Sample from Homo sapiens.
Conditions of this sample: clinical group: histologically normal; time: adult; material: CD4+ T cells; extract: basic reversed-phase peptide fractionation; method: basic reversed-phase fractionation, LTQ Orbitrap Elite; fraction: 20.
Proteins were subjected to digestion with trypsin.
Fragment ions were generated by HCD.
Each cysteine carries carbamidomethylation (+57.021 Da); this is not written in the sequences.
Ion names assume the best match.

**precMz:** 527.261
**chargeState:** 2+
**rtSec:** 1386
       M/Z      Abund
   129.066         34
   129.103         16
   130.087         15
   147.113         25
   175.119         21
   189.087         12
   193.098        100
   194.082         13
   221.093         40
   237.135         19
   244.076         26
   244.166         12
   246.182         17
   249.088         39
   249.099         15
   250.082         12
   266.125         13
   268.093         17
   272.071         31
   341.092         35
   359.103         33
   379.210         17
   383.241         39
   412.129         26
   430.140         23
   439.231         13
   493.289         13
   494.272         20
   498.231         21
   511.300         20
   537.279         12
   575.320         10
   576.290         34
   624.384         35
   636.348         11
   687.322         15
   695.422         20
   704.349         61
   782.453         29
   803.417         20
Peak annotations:
- 129.10: y1-H2O
- 130.09: y1-NH3
- 147.11: y1
- 237.14: int HV
- 244.08: a2
- 246.18: y2
- 266.13: int QH
- 272.07: b2
- 341.09: b3-H2O
- 359.10: b3
- 379.21: int LQH
- 383.24: y3
- 412.13: b4-H2O
- 430.14: b4
- 493.29: y4-H2O
- 494.27: y4-NH3
- 511.30: y4
- 624.38: y5
- 695.42: y6
- 782.45: y7
Top candidate: (pyro)-QCSALQHVK
Est. probability: 99%
Mods: cyclisation to pyroglutamate on the N-terminus; Intensity explained: 48%; Bonds covered: 7 of 8; Measured neutral mass: 1052.507 Da